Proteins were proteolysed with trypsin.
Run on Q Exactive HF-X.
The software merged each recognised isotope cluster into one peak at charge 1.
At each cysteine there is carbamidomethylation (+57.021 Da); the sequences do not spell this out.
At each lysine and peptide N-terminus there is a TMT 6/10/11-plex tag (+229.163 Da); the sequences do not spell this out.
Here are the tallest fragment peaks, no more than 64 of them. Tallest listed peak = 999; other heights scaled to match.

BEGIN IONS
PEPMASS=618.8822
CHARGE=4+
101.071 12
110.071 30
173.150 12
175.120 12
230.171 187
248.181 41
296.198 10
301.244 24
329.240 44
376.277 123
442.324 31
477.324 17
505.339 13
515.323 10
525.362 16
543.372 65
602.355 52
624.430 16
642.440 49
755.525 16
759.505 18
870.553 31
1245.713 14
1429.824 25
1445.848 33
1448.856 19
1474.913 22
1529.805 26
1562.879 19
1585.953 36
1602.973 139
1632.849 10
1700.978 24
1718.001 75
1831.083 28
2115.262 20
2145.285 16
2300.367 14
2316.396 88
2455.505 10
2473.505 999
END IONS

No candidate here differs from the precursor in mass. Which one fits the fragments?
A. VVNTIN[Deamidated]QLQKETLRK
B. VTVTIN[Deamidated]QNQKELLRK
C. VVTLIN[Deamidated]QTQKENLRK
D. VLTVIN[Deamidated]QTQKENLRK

Option D. Matched b and y ions stand at 2 for A, 3 for B, 10 for C and 12 for D.

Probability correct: 98%
Fragment annotation: y_1 (376.277), y_4 (759.505), y_8 (1474.913), y_9 (1602.973), y_10 (1718.001), y_11 (1831.083), b_1 (329.240), b_2 (442.324), b_3 (543.372), b_4 (642.440), b_5 (755.525), b_6 (870.553), y_9-17 (1585.953), y_10-17 (1700.978), b_3-18 (525.362), b_4-18 (624.430), a_1 (301.244), Imm-Q (101.071), intact tag (230.171)